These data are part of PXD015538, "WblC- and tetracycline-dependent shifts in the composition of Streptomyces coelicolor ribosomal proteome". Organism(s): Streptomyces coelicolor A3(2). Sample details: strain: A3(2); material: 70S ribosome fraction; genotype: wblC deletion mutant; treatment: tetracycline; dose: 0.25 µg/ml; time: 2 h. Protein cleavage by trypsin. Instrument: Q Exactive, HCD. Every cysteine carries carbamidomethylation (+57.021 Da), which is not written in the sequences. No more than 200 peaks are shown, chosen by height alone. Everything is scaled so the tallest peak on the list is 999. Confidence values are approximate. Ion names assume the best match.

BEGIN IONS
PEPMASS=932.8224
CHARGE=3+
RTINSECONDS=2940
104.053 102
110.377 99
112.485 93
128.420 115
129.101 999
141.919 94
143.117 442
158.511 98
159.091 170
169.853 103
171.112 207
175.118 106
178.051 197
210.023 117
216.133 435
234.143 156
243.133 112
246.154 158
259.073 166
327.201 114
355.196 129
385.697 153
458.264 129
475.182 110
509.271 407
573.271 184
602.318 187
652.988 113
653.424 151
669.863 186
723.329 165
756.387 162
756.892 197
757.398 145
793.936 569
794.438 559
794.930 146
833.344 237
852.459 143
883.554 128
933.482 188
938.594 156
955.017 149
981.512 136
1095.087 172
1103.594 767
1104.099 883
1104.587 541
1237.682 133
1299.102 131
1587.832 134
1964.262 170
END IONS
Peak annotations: 175.118 is y1; 246.154 is y2; 602.318 is y6; 852.459 is y8; 981.512 is y9; 1237.682 is y11; 669.863 is y12(2+); 1103.594 is y20(2+); 1095.087 is y20-17(2+); 259.073 is b2-18; 475.182 is b4-17; 573.271 is b5-18; 355.196 is int VPSA; 104.053 is immonium M; 159.091 is immonium W; 1104.099 is y20(2+) isotope
Proposed peptide: EM[Oxidation]SKVPSAVWIVDTKKEHIAVGEAR (0.90)
Formula: C123H202N34O38S
Theoretical neutral mass: 2795.4640 Da
Error: -6.7 ppm
Protein: Small ribosomal subunit protein uS2 (rpsB, O31212)
Residues: 154-178
Measured neutral mass: 2795.445 Da
Residues the ladder does not order: E1-V5, P6-D13, H18-I19, A20-E23